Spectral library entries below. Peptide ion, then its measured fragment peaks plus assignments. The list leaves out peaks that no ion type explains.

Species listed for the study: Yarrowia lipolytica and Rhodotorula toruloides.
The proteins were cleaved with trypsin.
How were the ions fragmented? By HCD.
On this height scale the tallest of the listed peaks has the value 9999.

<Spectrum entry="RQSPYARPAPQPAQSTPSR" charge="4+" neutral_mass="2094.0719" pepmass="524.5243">
<mz_values>141.101 169.096 175.118 226.118 297.155 329.169 342.177 343.185 359.203 372.198 375.537 413.213 413.707 418.222 422.219 430.229 460.251 514.274 547.282 562.800 618.315 626.830 657.330 658.315 675.340 702.361 710.875 746.377 774.903 809.410 843.429</mz_values>
<intensity_values>231 204 127 164 291 230 186 120 686 101 109 102 181 317 711 186 341 3447 1612 268 131 9999 369 423 2912 359 1427 516 330 114 945</intensity_values>
<assignment>"int PA-28" "int PA" "y1" "int PQ" "int APQ" "y6-18^2" "y3-17" "b9^3" "y3" "b3" "b10^3" "y8-18^2" "y8-17^2" "b11^3" "y8^2" "b7^2" "y4" "b9^2" "y5" "b10^2" "b11-17^2" "b11^2" "y6-18" "y6-17" "y6" "b13-17^2" "b13^2" "y7" "b14^2" "b15-18^2" "y8"</assignment>
</Spectrum>
Match probability: 99%

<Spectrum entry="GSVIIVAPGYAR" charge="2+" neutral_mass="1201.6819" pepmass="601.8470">
<mz_values>175.119 185.164 199.180 213.159 216.134 226.118 227.175 244.129 284.197 326.244 329.218 339.202 357.213 397.282 442.303 452.287 466.242 470.298 546.267 551.357 563.294 569.365 592.842 617.308 622.393 634.331 640.403 733.398 846.482 959.566</mz_values>
<intensity_values>188 352 620 346 104 4245 554 1599 122 311 1261 517 3427 101 620 571 157 1124 342 312 5009 288 101 109 162 5497 231 9999 8236 1880</intensity_values>
<assignment>"y1" "int VI-28" "int II-28" "int VI" "a3" "b3-18" "int II" "b3" "int IVA" "int VII" "a4" "b4-18" "b4" "int IIVA" "a5" "b5-18" "y4" "b5" "y5-17" "b6-18" "y5" "b6" "prec-18^2" "y6-17" "b7-18" "y6" "b7" "y7" "y8" "y9"</assignment>
</Spectrum>
Match probability: 99%